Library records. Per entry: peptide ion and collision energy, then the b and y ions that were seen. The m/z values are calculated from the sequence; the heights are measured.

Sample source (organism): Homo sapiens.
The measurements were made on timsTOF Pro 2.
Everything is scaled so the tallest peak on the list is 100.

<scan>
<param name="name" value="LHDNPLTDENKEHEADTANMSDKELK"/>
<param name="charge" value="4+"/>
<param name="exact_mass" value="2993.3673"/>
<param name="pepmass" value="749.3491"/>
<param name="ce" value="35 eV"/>
<masses>772.360 929.914 859.388 1209.558 389.239 366.177 251.150 480.220 964.477</masses>
<heights>100.0 100.0 92.8 91.3 87.7 84.1 77.5 68.8 22.5</heights>
<ion>"b13²⁺" "b16²⁺" "y15²⁺" "y21²⁺" "y3" "b3" "b2" "b4" "y8"</ion>
</scan>

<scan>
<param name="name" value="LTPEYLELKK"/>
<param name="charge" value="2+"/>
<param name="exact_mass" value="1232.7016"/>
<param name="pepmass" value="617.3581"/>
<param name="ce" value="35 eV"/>
<masses>1019.577 604.298 388.292 517.334 793.482 630.419 922.524 846.424</masses>
<heights>100.0 69.4 62.9 52.6 43.5 37.5 29.7 12.1</heights>
<ion>"y8" "b5" "y3" "y4" "y6" "y5" "y7" "b7"</ion>
</scan>

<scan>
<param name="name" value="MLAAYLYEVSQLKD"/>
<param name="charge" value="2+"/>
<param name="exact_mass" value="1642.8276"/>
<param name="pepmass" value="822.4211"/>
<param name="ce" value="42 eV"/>
<masses>1094.573 245.132 981.489 663.353 316.169 262.140 503.282 590.314 1257.636 1141.560 1328.673 689.383 818.425 1399.710 1054.528 1512.794 550.269 955.459 826.417 387.206 1382.702</masses>
<heights>100.0 99.0 91.5 89.0 86.5 83.5 77.0 69.0 64.5 63.5 58.0 49.0 49.0 47.5 46.5 39.5 31.0 30.5 19.5 17.0 13.0</heights>
<ion>"y9" "b2" "y8" "b6" "b3" "y2" "y4" "y5" "y10" "b10" "y11" "y6" "y7" "y12" "b9" "y13" "b5" "b8" "b7" "b4" "b12"</ion>
</scan>

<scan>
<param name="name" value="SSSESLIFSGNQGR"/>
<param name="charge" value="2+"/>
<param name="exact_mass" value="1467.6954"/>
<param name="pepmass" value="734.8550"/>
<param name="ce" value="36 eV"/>
<masses>765.364 704.346 878.448 478.178 531.263 1294.639 618.295 232.140 591.262 991.532 1078.564 1237.570 360.199 1294.591</masses>
<heights>100.0 38.6 33.4 32.6 31.9 31.1 28.5 27.1 26.9 26.4 26.1 25.9 21.7 18.3</heights>
<ion>"y7" "b7" "y8" "b5" "y5" "y12" "y6" "y2" "b6" "y9" "y10" "b12" "y3" "b13"</ion>
</scan>

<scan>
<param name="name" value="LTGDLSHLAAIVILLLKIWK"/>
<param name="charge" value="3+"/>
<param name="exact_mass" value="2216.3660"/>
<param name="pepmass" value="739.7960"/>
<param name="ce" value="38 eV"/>
<masses>574.371 724.362 454.745 687.455 979.521 1026.707 800.539</masses>
<heights>100.0 86.9 75.0 66.7 51.2 50.0 33.3</heights>
<ion>"y4" "b7" "b9²⁺" "y5" "b10" "y8" "y6"</ion>
</scan>

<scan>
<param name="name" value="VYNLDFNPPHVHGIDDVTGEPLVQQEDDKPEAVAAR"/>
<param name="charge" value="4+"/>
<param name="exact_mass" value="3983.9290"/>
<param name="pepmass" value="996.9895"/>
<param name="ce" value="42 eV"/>
<masses>1296.637 802.404 490.266 1027.013 752.361 263.139 1265.124 1076.548 728.855 966.966 1457.704 1276.627 963.457 605.293 866.404 1110.521 713.394 377.182 976.490 778.389</masses>
<heights>100.0 81.2 73.3 71.7 64.9 61.8 59.2 58.1 57.6 52.9 49.7 49.2 48.2 43.5 42.4 41.4 39.8 29.3 27.8 24.6</heights>
<ion>"b11" "b14²⁺" "b4" "y19²⁺" "b6" "b2" "b23²⁺" "y20²⁺" "y13²⁺" "b17²⁺" "b26²⁺" "y24²⁺" "b8" "b5" "b7" "b20²⁺" "y7" "b3" "y18²⁺" "y14²⁺"</ion>
</scan>

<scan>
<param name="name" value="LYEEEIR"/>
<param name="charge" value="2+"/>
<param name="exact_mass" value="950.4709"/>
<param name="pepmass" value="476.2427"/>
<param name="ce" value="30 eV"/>
<masses>675.331 838.394 288.203 417.246 546.288 406.197</masses>
<heights>100.0 75.9 35.7 35.4 35.4 9.3</heights>
<ion>"y5" "y6" "y2" "y3" "y4" "b3"</ion>
</scan>

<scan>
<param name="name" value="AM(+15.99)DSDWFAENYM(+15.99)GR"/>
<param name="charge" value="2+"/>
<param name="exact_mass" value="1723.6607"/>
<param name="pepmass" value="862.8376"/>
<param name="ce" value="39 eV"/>
<masses>785.325 869.313 1506.595 856.362 1003.430 722.245 656.282 1391.568</masses>
<heights>100.0 89.3 68.8 56.2 54.4 46.4 43.8 21.4</heights>
<ion>"y6" "b7" "y12" "y7" "y8" "b6" "y5" "y11"</ion>
</scan>

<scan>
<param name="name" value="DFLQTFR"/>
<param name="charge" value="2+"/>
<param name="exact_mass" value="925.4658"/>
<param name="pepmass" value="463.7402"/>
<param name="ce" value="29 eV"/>
<masses>664.378 551.294 605.293 263.103 376.187</masses>
<heights>100.0 63.5 25.4 24.3 16.0</heights>
<ion>"y5" "y4" "b5" "b2" "b3"</ion>
</scan>

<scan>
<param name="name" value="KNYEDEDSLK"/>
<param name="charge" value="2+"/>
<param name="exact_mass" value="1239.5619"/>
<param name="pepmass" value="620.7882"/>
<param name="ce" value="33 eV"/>
<masses>591.298 981.380 706.325 1112.474 1094.464 998.431 650.278 835.368 779.321</masses>
<heights>100.0 79.9 78.9 72.9 69.9 58.8 57.8 33.7 14.6</heights>
<ion>"y5" "b8" "y6" "y9" "b9" "y8" "b5" "y7" "b6"</ion>
</scan>

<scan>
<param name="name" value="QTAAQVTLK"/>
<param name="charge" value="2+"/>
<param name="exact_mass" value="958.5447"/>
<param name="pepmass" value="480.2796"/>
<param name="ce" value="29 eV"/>
<masses>813.446 361.245 730.446 831.493 460.313 659.409 588.372</masses>
<heights>100.0 76.4 69.2 58.4 41.5 28.7 28.2</heights>
<ion>"b8" "y3" "y7" "y8" "y4" "y6" "y5"</ion>
</scan>

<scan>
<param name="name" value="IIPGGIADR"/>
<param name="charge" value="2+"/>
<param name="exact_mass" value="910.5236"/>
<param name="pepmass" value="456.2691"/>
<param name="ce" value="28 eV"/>
<masses>685.363 588.310 361.183 531.289 474.267</masses>
<heights>100.0 51.8 33.9 16.5 15.3</heights>
<ion>"y7" "y6" "y3" "y5" "y4"</ion>
</scan>

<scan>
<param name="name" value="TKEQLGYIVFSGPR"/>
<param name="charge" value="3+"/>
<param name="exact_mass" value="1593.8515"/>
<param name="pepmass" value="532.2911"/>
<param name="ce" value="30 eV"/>
<masses>416.225 563.294 657.357 820.420 933.504 662.362 662.351 600.335 747.409 775.446 938.509</masses>
<heights>100.0 77.7 76.4 55.5 38.5 36.8 33.8 30.2 23.9 22.0 14.8</heights>
<ion>"y4" "y5" "b6" "b7" "b8" "y6" "b12²⁺" "b5" "y13²⁺" "y7" "y8"</ion>
</scan>

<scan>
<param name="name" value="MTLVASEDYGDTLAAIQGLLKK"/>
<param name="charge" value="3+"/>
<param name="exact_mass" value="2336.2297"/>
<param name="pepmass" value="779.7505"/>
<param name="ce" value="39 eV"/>
<masses>578.377 996.536 911.483 445.248 947.002 233.095 803.446 847.387 346.180 388.292 799.540 1053.078 941.614 1490.858</masses>
<heights>100.0 90.8 71.2 68.4 68.4 63.8 60.9 60.4 58.1 58.1 36.8 35.1 32.2 13.2</heights>
<ion>"y11²⁺" "y19²⁺" "y17²⁺" "b4" "y18²⁺" "b2" "y15²⁺" "b8" "b3" "y3" "y7" "y20²⁺" "y9" "y14"</ion>
</scan>